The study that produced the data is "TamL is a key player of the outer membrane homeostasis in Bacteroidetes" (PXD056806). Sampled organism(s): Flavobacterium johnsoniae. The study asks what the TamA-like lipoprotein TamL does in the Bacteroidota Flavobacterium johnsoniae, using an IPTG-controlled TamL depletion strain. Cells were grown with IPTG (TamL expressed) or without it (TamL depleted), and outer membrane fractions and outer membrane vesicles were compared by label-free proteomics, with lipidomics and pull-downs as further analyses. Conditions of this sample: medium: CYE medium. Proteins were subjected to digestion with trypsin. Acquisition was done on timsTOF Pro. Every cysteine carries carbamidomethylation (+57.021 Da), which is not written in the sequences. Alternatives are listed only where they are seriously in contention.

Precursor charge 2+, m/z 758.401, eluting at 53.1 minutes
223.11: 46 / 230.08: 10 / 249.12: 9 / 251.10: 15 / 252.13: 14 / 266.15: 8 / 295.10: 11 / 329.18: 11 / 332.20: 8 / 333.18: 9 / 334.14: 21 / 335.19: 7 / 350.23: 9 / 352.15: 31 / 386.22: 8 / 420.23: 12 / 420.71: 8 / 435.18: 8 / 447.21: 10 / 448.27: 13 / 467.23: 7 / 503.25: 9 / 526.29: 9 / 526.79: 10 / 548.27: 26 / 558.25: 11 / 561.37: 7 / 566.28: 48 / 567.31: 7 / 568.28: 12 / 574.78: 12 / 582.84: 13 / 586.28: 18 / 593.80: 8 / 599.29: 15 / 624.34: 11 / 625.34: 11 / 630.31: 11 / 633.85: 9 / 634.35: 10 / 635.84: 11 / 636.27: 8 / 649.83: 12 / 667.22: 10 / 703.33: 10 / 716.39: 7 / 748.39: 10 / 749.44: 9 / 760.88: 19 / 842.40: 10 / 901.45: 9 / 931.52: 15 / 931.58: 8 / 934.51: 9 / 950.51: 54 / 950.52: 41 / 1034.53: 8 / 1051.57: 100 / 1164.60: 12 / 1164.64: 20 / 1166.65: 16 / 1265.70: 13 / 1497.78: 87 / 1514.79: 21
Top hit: SYTLTSNTSLITSK
P(correct): 0.95
Modifications: none
Matched intensity: 43%
Bonds covered: 8 of 13
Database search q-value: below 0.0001
Stretches of unproven order: S1-Y2, S6-N7, T8-S9, T12-K14
Assigned peaks:
223.11: 46 [a2] / 230.08: 10 [unknown] / 249.12: 9 [unknown] / 251.10: 15 [b2] / 252.13: 14 [unknown] / 266.15: 8 [unknown] / 295.10: 11 [unknown] / 329.18: 11 [unknown] / 332.20: 8 [unknown] / 333.18: 9 [unknown] / 334.14: 21 [b3-H2O] / 335.19: 7 [y3] / 350.23: 9 [unknown] / 352.15: 31 [b3] / 386.22: 8 [unknown] / 420.23: 12 [unknown] / 420.71: 8 [unknown] / 435.18: 8 [unknown] / 447.21: 10 [unknown] / 448.27: 13 [y4] / 467.23: 7 [unknown] / 503.25: 9 [unknown] / 526.29: 9 [y10(2+)] / 526.79: 10 [y10(2+) 13C] / 548.27: 26 [b5-H2O] / 558.25: 11 [unknown] / 561.37: 7 [y5] / 566.28: 48 [b5] / 567.31: 7 [unknown] / 568.28: 12 [unknown] / 574.78: 12 [unknown] / 582.84: 13 [unknown] / 586.28: 18 [unknown] / 593.80: 8 [unknown] / 599.29: 15 [unknown] / 624.34: 11 [y12-H2O(2+)] / 625.34: 11 [unknown] / 630.31: 11 [unknown] / 633.85: 9 [unknown] / 634.35: 10 [unknown] / 635.84: 11 [unknown] / 636.27: 8 [unknown] / 649.83: 12 [unknown] / 667.22: 10 [unknown] / 703.33: 10 [unknown] / 716.39: 7 [unknown] / 748.39: 10 [unknown] / 749.44: 9 [y7] / 760.88: 19 [unknown] / 842.40: 10 [unknown] / 901.45: 9 [unknown] / 931.52: 15 [unknown] / 931.58: 8 [unknown] / 934.51: 9 [unknown] / 950.51: 54 [unknown] / 950.52: 41 [y9] / 1034.53: 8 [y10-NH3] / 1051.57: 100 [y10] / 1164.60: 12 [b11-NH3] / 1164.64: 20 [y11] / 1166.65: 16 [unknown] / 1265.70: 13 [y12] / 1497.78: 87 [unknown] / 1514.79: 21 [unknown]